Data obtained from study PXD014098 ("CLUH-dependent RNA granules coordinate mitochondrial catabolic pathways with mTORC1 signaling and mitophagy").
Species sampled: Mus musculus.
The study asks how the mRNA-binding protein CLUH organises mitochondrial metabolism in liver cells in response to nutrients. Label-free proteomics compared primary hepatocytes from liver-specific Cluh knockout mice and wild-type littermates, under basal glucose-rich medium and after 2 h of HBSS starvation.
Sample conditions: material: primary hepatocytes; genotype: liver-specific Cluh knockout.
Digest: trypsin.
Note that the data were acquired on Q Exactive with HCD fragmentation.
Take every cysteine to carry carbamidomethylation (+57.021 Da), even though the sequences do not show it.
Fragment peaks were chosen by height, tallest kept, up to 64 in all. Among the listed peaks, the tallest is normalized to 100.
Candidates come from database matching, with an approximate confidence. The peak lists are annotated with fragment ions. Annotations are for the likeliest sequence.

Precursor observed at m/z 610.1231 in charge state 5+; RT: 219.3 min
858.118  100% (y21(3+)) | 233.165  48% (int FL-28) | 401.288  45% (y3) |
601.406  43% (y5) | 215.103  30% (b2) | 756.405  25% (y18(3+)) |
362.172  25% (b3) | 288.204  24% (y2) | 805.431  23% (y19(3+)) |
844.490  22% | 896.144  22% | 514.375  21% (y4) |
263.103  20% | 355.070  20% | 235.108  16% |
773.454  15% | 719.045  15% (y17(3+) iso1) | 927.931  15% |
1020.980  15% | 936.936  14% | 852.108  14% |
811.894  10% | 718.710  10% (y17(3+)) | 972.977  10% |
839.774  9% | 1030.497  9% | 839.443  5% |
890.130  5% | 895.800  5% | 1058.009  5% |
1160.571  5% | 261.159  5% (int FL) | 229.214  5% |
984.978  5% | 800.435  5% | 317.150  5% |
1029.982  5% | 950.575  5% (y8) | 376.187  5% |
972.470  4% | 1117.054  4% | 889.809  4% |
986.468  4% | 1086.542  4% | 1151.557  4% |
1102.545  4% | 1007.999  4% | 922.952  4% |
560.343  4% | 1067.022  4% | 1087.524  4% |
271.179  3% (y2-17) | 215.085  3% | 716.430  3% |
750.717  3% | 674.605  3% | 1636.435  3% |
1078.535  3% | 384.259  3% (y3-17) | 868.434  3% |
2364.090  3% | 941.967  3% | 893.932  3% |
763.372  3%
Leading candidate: DVFLGTFLYEYSRRHPDYSVSLLLR (probable)
Mods: none | Calculated monoisotopic mass: 3045.5712 Da | Intensity explained: 55% | Backbone bonds with an ion: 11 of 24 | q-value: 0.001 | From protein: Albumin (Alb, P07724) | Protein positions: 348-372 | Organism: Mus musculus | Observed mass: 3045.579 Da | Residues whose order the peaks leave open: D1-V2, G5-T6, Y9-D17, Y18-V20, L24-R25